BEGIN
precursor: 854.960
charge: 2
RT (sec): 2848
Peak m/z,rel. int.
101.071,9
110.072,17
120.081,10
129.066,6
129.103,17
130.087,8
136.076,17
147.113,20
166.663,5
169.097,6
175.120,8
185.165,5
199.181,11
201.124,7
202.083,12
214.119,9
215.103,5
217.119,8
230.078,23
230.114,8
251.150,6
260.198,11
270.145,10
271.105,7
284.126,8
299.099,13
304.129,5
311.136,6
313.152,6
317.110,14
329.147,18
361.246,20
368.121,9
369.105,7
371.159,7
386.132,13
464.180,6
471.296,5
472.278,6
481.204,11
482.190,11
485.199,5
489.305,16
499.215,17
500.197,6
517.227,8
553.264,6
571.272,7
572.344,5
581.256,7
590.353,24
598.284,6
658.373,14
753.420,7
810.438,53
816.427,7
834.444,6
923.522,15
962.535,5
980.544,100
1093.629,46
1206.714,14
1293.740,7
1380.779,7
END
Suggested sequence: VN[+0.9840]NSSLIGLGYTQTLK 65% or VNN[+0.9840]SSLIGLGYTQTLK 35%
The peaks do not settle the modification site.
Species: Homo sapiens; Precursor neutral mass: 1707.905 Da
Peak identities for the first candidate: 101.071 (Imm-Q), 129.103 (y_1-H2O), 130.087 (y_1-NH3), 136.076 (Imm-Y), 147.113 (y_1), 201.124 (int(SL)), 202.083 (int(NS)), 215.103 (b_2), 230.078 (int(N[+0.9840]N)), 230.114 (int(TQ)), 260.198 (y_2), 299.099 (int(N[+0.9840]NS-H2O)), 311.136 (b_3-H2O), 317.110 (int(N[+0.9840]NS)), 329.147 (b_3), 361.246 (y_3), 471.296 (y_4-H2O), 472.278 (y_4-NH3), 485.199 (b_5-H2O), 489.305 (y_4), 572.344 (y_5-H2O), 590.353 (y_5), 598.284 (b_6-H2O), 753.420 (y_6), 810.438 (y_7), 923.522 (y_8), 962.535 (y_9-H2O), 980.544 (y_9), 1093.629 (y_10), 1206.714 (y_11), 1293.740 (y_12), 1380.779 (y_13)

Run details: Organism(s): Homo sapiens. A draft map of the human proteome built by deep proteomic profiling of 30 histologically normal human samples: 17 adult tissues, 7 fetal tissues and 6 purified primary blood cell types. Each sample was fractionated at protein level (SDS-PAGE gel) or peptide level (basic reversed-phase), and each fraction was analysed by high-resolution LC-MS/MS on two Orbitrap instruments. The sample: clinical group: histologically normal; time: adult; material: retina; extract: SDS-PAGE gel protein fractionation; method: gel fractionation, LTQ Orbitrap Velos; fraction: 22. Proteins were proteolysed with trypsin. Fragmentation: HCD.